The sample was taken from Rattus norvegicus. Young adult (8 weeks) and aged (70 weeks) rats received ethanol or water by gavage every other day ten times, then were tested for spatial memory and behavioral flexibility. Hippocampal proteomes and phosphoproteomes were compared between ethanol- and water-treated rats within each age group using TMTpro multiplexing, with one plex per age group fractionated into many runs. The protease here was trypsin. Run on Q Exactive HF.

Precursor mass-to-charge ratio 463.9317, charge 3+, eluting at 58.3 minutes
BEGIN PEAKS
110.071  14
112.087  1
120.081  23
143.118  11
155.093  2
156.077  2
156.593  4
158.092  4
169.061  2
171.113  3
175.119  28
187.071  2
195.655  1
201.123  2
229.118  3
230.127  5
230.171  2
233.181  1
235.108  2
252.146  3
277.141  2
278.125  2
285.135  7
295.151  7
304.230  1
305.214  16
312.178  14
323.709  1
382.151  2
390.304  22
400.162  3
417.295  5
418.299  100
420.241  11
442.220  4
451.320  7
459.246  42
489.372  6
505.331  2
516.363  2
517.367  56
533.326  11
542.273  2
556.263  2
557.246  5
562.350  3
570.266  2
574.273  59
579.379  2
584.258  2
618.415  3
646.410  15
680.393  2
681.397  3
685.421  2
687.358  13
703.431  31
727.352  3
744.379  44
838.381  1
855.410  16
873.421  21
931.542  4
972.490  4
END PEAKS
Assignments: y1 (175.119) | y2 (312.178) | y2^2 (156.593) | y3 (459.246) | y3^2 (230.127) | y4 (574.273) | y5 (687.358) | y6 (744.379) | y7 (873.421) | y8 (972.490) | b1 (418.299) | b2 (517.367) | b3 (646.410) | b4 (703.431) | b6 (931.542) | y1-NH3 (158.092) | y2-NH3 (295.151) | y3-NH3 (442.220) | y4-H2O (556.263) | y4-NH3 (557.246) | y6-NH3 (727.352) | y7-H2O (855.410) | b4-H2O (685.421) | a1 (390.304) | a2 (489.372) | a3 (618.415) | GL-CO internal (143.118) | EG-H2O internal (169.061) | GL internal (171.113) | EG internal (187.071) | VE-CO internal (201.123) | VE internal (229.118) | FH internal (285.135) | DFH internal (400.162) | immonium H (110.071) | immonium R-NH3 (112.087) | immonium F (120.081) | intact tag (305.214)
Top hit: (tmtpro)-LVEGLDFHR
Assignment confidence: 99%
Precursor mass error: -0.3 ppm
Protein: Calcium/calmodulin-dependent protein kinase type II subunit alpha (Camk2a, P11275)
Residues: 388-396
Protein's organism: Rattus norvegicus